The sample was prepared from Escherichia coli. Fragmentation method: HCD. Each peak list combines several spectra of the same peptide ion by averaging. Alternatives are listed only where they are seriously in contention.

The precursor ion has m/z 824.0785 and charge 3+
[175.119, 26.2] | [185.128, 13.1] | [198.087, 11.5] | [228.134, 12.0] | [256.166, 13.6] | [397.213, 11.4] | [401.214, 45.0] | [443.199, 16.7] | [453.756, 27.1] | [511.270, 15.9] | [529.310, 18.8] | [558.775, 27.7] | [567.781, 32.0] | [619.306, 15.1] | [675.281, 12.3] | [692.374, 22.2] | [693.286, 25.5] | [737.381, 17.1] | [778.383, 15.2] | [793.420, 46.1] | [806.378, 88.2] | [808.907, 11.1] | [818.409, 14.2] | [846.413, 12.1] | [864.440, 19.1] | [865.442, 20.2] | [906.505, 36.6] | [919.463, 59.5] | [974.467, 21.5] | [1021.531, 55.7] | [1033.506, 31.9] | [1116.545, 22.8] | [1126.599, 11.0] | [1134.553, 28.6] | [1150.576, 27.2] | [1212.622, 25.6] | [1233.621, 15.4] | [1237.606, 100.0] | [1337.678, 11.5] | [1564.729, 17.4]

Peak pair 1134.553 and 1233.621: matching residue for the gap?
For a gap of 99.068, the match is valine (V), with residue mass 99.068.

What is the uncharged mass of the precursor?
Result 2469.214 Da; calc: (m/z − 1.00728) × 3.

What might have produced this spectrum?
  RGNDYSILNTVSEN[Deamidated]LTYKPER [confident]

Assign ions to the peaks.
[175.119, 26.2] y1 | [185.128, 13.1] n/a | [198.087, 11.5] n/a | [228.134, 12.0] internal LN | [256.166, 13.6] n/a | [397.213, 11.4] y6^2+ | [401.214, 45.0] y3 | [443.199, 16.7] b4 | [453.756, 27.1] y7^2+ | [511.270, 15.9] y8^2+ | [529.310, 18.8] y4 | [558.775, 27.7] b10-H2O^2+ | [567.781, 32.0] b10^2+ | [619.306, 15.1] y10^2+ | [675.281, 12.3] b6-H2O | [692.374, 22.2] y5 | [693.286, 25.5] n/a | [737.381, 17.1] n/a | [778.383, 15.2] a7 | [793.420, 46.1] y6 | [806.378, 88.2] b7 | [808.907, 11.1] n/a | [818.409, 14.2] precursor-NH3^3+ | [846.413, 12.1] n/a | [864.440, 19.1] n/a | [865.442, 20.2] n/a | [906.505, 36.6] y7 | [919.463, 59.5] b8 | [974.467, 21.5] n/a | [1021.531, 55.7] y8 | [1033.506, 31.9] b9 | [1116.545, 22.8] b10-H2O | [1126.599, 11.0] n/a | [1134.553, 28.6] b10 | [1150.576, 27.2] y9 | [1212.622, 25.6] n/a | [1233.621, 15.4] b11 | [1237.606, 100.0] y10 | [1337.678, 11.5] n/a | [1564.729, 17.4] b14

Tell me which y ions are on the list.
y1, y3, y4, y5, y6, y7, y8, y9 and y10.